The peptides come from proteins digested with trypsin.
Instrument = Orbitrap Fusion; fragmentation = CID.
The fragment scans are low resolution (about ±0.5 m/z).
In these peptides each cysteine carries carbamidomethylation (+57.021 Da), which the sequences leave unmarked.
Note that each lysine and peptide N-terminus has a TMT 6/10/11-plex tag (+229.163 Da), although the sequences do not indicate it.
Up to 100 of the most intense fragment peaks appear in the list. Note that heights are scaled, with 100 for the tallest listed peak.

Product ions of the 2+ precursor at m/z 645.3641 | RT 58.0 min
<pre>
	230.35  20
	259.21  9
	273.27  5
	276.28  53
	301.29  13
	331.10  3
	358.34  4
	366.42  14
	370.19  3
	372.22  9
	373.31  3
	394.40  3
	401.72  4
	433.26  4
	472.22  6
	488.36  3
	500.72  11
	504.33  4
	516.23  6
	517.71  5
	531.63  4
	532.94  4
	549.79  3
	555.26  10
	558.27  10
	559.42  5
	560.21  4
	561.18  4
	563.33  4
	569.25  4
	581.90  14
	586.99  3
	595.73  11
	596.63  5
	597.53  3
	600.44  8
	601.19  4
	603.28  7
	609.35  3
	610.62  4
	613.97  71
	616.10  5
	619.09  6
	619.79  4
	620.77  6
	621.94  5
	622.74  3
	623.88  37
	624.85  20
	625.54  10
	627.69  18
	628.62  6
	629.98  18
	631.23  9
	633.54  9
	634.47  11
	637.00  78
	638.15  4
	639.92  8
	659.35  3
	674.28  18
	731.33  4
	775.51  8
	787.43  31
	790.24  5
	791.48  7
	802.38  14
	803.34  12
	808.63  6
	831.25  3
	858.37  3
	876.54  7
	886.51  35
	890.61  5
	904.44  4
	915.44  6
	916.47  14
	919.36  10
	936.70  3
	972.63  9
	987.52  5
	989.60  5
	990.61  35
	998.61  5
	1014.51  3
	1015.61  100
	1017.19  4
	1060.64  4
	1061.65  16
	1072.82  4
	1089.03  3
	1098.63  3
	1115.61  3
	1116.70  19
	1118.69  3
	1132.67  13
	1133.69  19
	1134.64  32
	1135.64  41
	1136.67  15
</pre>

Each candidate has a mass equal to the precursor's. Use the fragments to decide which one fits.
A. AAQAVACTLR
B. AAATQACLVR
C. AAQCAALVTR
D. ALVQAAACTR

C; AAQCAALVTR. Ion matches (b and y): 7 for A, 5 for B, 14 for C and 6 for D.

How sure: very strong
Peaks accounted for: 259.21: y2-NH3 | 273.27: a1 | 276.28: y2 | 301.29: b1 | 372.22: b2 | 373.31: b2 13C | 488.36: y4 | 731.33: b5 | 802.38: b6 | 915.44: b7 | 989.60: y9 | 1014.51: b8 | 1098.63: b9-NH3 | 1115.61: b9